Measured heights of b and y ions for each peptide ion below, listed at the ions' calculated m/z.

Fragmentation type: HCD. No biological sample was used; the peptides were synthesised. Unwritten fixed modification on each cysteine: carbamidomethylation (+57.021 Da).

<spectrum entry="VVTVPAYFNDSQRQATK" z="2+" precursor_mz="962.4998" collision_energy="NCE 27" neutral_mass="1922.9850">
<mz>147.113 199.144 248.160 300.192 319.198 399.260 447.256 567.350 603.357 679.328 714.847 731.416 763.373 812.908 818.448 863.431 889.447 912.966 933.475 1047.518 1106.552 1194.586 1357.650 1428.687 1477.743 1525.739 1624.808 1676.839 1725.855</mz>
<intensity>1 12 2 35 1 7 1 1 2 3 1 1 100 15 8 27 1 4 2 5 1 8 4 3 1 59 1 1 2</intensity>
<annotation>"y1" "b2" "y2" "b3" "y3" "b4" "y4" "b6" "y5" "y11^2+" "y12^2+" "y6" "y13^2+" "y14^2+" "y7" "y15^2+" "b16^2+" "y16^2+" "y8" "y9" "b10" "y10" "y11" "y12" "b13" "y13" "y14" "b15" "y15"</annotation>
</spectrum>

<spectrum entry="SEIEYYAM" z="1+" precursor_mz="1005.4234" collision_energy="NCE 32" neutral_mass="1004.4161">
<mz>150.058 217.082 221.095 330.166 384.159 459.209 622.272 785.335</mz>
<intensity>9 100 13 90 8 97 22 3</intensity>
<annotation>"y1" "b2" "y2" "b3" "y3" "b4" "b5" "b6"</annotation>
</spectrum>

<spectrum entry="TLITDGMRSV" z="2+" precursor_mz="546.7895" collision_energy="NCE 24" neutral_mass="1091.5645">
<mz>118.086 205.118 215.139 328.223 361.219 383.182 429.271 439.724 444.734 488.250 492.260 496.266 544.298 549.281 601.319 664.308 732.360 765.356 878.440 888.461 975.493 991.524</mz>
<intensity>1 4 92 21 3 1 6 26 1 2 2 2 3 19 1 30 1 100 87 3 1 1</intensity>
<annotation>"y1" "y2" "b2" "b3" "y3" "y7^2+" "b4" "y8^2+" "b8^2+" "b9^2+" "y4" "y9^2+" "b5" "y5" "b6" "y6" "b7" "y7" "y8" "b8" "b9" "y9"</annotation>
</spectrum>

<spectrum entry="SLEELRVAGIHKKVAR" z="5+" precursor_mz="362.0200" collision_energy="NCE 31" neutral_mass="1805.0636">
<mz>175.119 201.123 237.163 246.156 246.829 284.524 301.211 303.531 327.210 330.166 345.224 369.740 412.267 426.282 449.753 449.961 454.793 473.319 490.312 492.976 535.990 539.846 601.414 674.438 738.473 908.579 979.616</mz>
<intensity>34 13 1 19 5 1 14 2 3 1 39 94 40 7 1 52 53 100 41 33 31 8 68 1 12 1 1</intensity>
<annotation>"y1" "b2" "y4^2+" "y2" "y6^3+" "y7^3+" "y5^2+" "y8^3+" "y9^3+" "b3" "y3" "y6^2+" "y11^3+" "y7^2+" "b8^2+" "y12^3+" "y8^2+" "y4" "y9^2+" "y13^3+" "y14^3+" "y10^2+" "y5" "y12^2+" "y6" "y8" "y9"</annotation>
</spectrum>

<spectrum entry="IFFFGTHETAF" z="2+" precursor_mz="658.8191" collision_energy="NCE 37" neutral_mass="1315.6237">
<mz>166.086 237.123 261.160 408.228 604.273 705.320 762.342 909.410 979.467 1056.479 1203.547</mz>
<intensity>79 15 100 6 28 4 19 22 6 18 9</intensity>
<annotation>"y1" "y2" "b2" "b3" "y5" "y6" "y7" "y8" "b8" "y9" "y10"</annotation>
</spectrum>

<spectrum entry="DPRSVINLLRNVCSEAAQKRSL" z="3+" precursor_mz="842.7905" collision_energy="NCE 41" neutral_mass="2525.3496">
<mz>132.102 213.087 219.134 375.235 503.330 582.846 631.389 702.426 759.894 773.463 816.436 872.978 902.505 929.999 986.541 989.537 1036.076 1079.592 1149.568 1248.636 1362.679</mz>
<intensity>8 5 10 32 25 15 17 37 10 68 12 15 26 42 42 40 24 100 69 16 20</intensity>
<annotation>"y1" "b2" "y2" "y3" "y4" "b10^2+" "y5" "y6" "y13^2+" "y7" "y14^2+" "y15^2+" "y8" "y16^2+" "y17^2+" "y9" "y18^2+" "y19^2+" "y10" "y11" "y12"</annotation>
</spectrum>

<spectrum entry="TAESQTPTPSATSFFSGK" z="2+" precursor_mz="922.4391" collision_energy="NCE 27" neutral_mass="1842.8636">
<mz>147.113 173.092 204.134 291.166 302.135 389.167 438.235 514.756 517.225 585.303 613.806 618.273 664.330 672.335 715.326 728.359 771.875 773.383 816.373 836.397 844.420 871.915 913.426 931.452 1000.458 1028.505 1071.495 1129.552 1172.543 1226.605 1259.575 1327.653 1406.643 1455.711 1542.743 1553.712 1640.744 1671.786</mz>
<intensity>1 9 3 7 9 6 6 2 8 3 4 22 5 5 1 1 2 5 3 2 3 1 19 1 1 29 1 5 1 100 1 25 1 2 3 1 1 1</intensity>
<annotation>"y1" "b2" "y2" "y3" "b3" "b4" "y4" "y10^2+" "b5" "y5" "y12^2+" "b6" "y13^2+" "y6" "b7" "y14^2+" "y15^2+" "y7" "b8" "y16^2+" "y8" "y17^2+" "b9" "y9" "b10" "y10" "b11" "y11" "b12" "y12" "b13" "y13" "b14" "y14" "y15" "b15" "b16" "y16"</annotation>
</spectrum>

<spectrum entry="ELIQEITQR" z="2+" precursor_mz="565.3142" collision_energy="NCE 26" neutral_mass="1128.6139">
<mz>175.119 243.134 259.158 303.178 323.680 356.218 387.709 404.225 444.251 484.277 500.793 517.309 613.319 646.352 726.403 774.410 827.451 887.495 955.509 1000.579</mz>
<intensity>12 100 1 18 1 18 34 71 57 6 3 38 5 55 2 69 1 28 1 1</intensity>
<annotation>"y1" "b2" "y4^2+" "y2" "y5^2+" "b3" "y6^2+" "y3" "y7^2+" "b4" "y8^2+" "y4" "b5" "y5" "b6" "y6" "b7" "y7" "b8" "y8"</annotation>
</spectrum>

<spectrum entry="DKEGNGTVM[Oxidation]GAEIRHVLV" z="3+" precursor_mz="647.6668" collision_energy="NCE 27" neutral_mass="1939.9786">
<mz>118.086 231.170 244.129 330.239 368.745 373.172 401.190 430.193 433.266 467.298 468.785 474.708 497.296 503.219 544.236 570.813 620.348 623.399 670.871 699.382 702.305 736.483 737.851 756.404 784.914 801.374 806.381 849.436 855.915 865.525 912.457 936.562 993.584 1140.619</mz>
<intensity>7 49 29 2 5 26 2 7 3 5 3 3 5 3 3 21 20 14 5 18 9 13 12 8 53 15 100 69 80 22 14 6 24 11</intensity>
<annotation>"y1" "y2" "b2" "y3" "y6^2+" "b3" "b8^2+" "b4" "y7^2+" "y4" "y8^2+" "b9^2+" "y9^2+" "b10^2+" "b5" "y10^2+" "y11^2+" "y5" "y12^2+" "y13^2+" "b7" "y6" "b14^2+" "y14^2+" "y15^2+" "b8" "b15^2+" "y16^2+" "b16^2+" "y7" "b17^2+" "y8" "y9" "y10"</annotation>
</spectrum>

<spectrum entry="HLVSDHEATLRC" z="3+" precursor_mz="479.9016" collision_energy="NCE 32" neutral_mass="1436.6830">
<mz>179.048 224.620 251.150 275.144 335.150 345.172 350.219 409.693 437.251 443.714 445.212 448.234 495.736 501.227 544.743 549.281 552.278 594.277 620.318 650.819 689.337 749.361 818.379 886.420 1001.447 1088.479</mz>
<intensity>10 1 65 1 9 68 11 39 3 33 10 14 3 7 23 43 75 37 100 23 7 55 1 5 2 6</intensity>
<annotation>"y1" "y3^2+" "b2" "y4^2+" "y2" "b6^2+" "b3" "b7^2+" "b4" "y7^2+" "b8^2+" "y3" "b9^2+" "y8^2+" "y9^2+" "y4" "b5" "y10^2+" "y5" "y11^2+" "b6" "y6" "b7" "y7" "y8" "y9"</annotation>
</spectrum>

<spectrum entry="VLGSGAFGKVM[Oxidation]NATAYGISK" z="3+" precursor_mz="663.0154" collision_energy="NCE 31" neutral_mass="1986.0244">
<mz>147.113 213.160 234.145 270.181 347.229 357.213 370.203 404.250 414.235 485.272 567.314 638.351 649.842 678.353 739.398 751.887 787.406 810.436 815.917 820.909 859.433 887.943 924.479 944.485 1071.514 1170.582 1298.677 1355.699</mz>
<intensity>13 64 35 14 6 3 1 19 1 2 15 10 6 20 16 26 10 6 22 11 17 100 11 10 7 9 2 3</intensity>
<annotation>"y1" "b2" "y2" "b3" "y3" "b4" "y7^2+" "y4" "b5" "b6" "y5" "y6" "y12^2+" "y13^2+" "y7" "y14^2+" "y15^2+" "y8" "y16^2+" "b17^2+" "y17^2+" "y18^2+" "y9" "y19^2+" "y10" "y11" "y12" "y13"</annotation>
</spectrum>

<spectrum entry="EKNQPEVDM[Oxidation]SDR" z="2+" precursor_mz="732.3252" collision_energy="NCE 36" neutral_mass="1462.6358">
<mz>175.119 258.145 290.146 372.188 377.178 482.706 500.246 524.213 639.240 667.804 738.309 867.351 940.437 964.404 1092.463 1206.505</mz>
<intensity>29 10 4 24 7 9 6 20 16 4 12 8 1 100 8 14</intensity>
<annotation>"y1" "b2" "y2" "b3" "y3" "y8^2+" "b4" "y4" "y5" "y11^2+" "y6" "y7" "b8" "y8" "y9" "y10"</annotation>
</spectrum>

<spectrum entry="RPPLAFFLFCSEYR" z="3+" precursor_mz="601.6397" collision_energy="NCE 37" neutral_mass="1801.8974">
<mz>175.119 254.161 338.182 341.705 357.647 415.240 431.182 464.298 467.225 471.782 535.335 554.257 682.404 714.288 829.472 861.356 942.556 974.440 1089.624 1121.508</mz>
<intensity>22 1 38 6 4 6 3 7 9 5 39 49 77 92 74 100 35 30 5 7</intensity>
<annotation>"y1" "b2" "y2" "b6^2+" "y5^2+" "b7^2+" "y6^2+" "b4" "y3" "b8^2+" "b5" "y4" "b6" "y5" "b7" "y6" "b8" "y7" "b9" "y8"</annotation>
</spectrum>

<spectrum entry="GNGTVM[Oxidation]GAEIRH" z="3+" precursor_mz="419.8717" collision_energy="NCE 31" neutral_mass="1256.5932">
<mz>156.077 172.072 213.135 229.093 277.656 312.178 313.174 341.685 415.203 425.262 464.737 515.261 543.772 554.305 625.342 682.363 829.398</mz>
<intensity>100 16 5 3 3 12 6 15 42 23 27 2 8 33 12 61 15</intensity>
<annotation>"y1" "b2" "y3^2+" "b3" "y4^2+" "y2" "y5^2+" "y6^2+" "y7^2+" "y3" "y8^2+" "y9^2+" "y10^2+" "y4" "y5" "y6" "y7"</annotation>
</spectrum>